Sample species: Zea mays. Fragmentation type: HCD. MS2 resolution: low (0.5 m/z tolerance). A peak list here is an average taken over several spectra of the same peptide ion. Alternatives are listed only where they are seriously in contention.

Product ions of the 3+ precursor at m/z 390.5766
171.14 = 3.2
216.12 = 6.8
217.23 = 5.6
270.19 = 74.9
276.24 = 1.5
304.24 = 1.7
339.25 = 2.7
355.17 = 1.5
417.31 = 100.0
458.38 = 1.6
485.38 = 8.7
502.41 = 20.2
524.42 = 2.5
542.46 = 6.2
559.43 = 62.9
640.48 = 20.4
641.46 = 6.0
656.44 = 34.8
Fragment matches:
502.41  y4
559.43  y5
656.44  y6
270.19  b2
417.31  b3
485.38  y4-NH3
542.46  y5-NH3
640.48  a6
Peptide candidates:
#1 LRFPPGLTLR	0.99
Modified residues: none; Stretches of unproven order: L1-R2, L7-R10